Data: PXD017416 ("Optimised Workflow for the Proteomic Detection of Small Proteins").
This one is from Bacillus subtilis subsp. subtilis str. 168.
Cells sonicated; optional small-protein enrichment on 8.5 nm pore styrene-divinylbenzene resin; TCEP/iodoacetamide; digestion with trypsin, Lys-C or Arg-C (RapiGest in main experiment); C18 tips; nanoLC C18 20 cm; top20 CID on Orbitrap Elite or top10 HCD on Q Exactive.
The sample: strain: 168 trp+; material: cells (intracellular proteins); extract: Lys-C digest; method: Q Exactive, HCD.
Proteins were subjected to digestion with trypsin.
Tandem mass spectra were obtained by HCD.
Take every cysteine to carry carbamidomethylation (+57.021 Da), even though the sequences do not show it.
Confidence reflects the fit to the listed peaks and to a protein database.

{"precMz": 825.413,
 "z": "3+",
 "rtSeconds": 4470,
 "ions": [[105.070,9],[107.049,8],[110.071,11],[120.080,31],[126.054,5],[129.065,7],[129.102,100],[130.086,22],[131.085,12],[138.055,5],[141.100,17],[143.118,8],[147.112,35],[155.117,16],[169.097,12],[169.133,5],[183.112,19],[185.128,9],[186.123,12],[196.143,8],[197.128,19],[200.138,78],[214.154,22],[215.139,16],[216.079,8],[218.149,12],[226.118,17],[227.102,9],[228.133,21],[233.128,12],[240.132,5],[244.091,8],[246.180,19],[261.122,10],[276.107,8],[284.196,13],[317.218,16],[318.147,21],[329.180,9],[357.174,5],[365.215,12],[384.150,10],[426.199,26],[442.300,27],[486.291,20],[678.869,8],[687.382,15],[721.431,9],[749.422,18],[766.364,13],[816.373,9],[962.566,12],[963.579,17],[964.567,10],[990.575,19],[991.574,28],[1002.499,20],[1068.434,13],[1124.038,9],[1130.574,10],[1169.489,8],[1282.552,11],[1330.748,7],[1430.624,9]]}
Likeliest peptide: NIEDTKDNVDSLKEQDEAIAVK
Posterior probability: 0.90
Matched intensity: 35%
Bond coverage: 7 of 21
From protein: Protein YwqI (ywqI, P96721)
Location: 65-86
Organism: Bacillus subtilis
Observed mass: 2473.217 Da
Assigned peaks: 147.112 y1+, 246.180 y2+, 317.218 y3+, 1002.499 y9+, 1124.038 y20++, 228.133 b2+, 357.174 b3+, 816.373 b7+, 129.102 y1-H2O+, 130.086 y1-NH3+, 200.138 a2+, 329.180 a3+, 284.196 internal-IAV